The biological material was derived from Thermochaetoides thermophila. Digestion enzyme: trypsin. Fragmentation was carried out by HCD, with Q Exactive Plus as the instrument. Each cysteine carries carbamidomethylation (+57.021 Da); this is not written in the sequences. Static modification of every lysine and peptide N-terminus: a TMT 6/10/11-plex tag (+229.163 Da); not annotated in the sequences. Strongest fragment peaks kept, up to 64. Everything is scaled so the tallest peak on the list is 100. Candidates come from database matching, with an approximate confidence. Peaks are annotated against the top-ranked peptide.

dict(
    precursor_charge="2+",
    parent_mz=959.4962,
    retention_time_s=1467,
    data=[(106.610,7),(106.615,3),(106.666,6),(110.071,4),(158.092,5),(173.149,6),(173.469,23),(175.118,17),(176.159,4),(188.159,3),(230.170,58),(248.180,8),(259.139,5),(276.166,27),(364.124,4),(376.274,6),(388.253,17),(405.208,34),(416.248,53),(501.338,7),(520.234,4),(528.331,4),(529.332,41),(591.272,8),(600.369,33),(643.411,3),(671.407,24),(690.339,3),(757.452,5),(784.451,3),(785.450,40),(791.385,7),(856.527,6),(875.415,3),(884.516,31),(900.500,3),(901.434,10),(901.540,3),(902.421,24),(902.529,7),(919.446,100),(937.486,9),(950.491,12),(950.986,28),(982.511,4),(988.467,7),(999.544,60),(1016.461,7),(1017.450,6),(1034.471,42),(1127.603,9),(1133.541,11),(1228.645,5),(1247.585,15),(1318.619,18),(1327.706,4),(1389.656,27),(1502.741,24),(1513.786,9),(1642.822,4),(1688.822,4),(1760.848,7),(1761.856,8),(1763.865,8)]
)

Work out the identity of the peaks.
* 919.446 = y8
* 999.544 = b7
* 230.170 = whole tag
* 416.248 = b1
* 1034.471 = y9
* 529.332 = b2
* 785.450 = b5
* 405.208 = y3
* 600.369 = b3
* 884.516 = b6
* 950.986 = p-NH3²⁺
* 276.166 = y2
* 1389.656 = y13
* 1502.741 = y14
* 671.407 = b4
* 902.421 = y8-NH3
* 1318.619 = y12
* 175.118 = y1
* 388.253 = a1
* 1247.585 = y11
* 950.491 = p-H2O²⁺
* 1133.541 = y10
* 901.434 = y8-H2O
* 1127.603 = b8
* 1513.786 = b12
* 591.272 = y5
* 791.385 = y7
* 501.338 = a2
* 1016.461 = y9-H2O
* 1017.450 = y9-NH3
* 856.527 = a6
* 158.092 = y1-NH3
* 259.139 = y2-NH3
* 1228.645 = b9
* 757.452 = a5
* 1327.706 = b10
* 520.234 = y4
* 982.511 = b7-NH3
* 1642.822 = b13
* 690.339 = y6
* 643.411 = a4

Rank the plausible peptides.
WLAANVN[Deamidated]QTVADETR
Confidence: very strong, 99%

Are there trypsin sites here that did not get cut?
The peptide contains none.

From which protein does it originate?
Triosephosphate isomerase (CTHT_0025650, G0S613, Chaetomium thermophilum), residues 193 to 207.

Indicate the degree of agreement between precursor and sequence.
Calculated m/z 959.4970 implies an error of -0.9 ppm.

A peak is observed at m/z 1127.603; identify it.
What appears at m/z 1127.603 is b8, namely the first 8 residues (WLAANVNQ), charge 1+.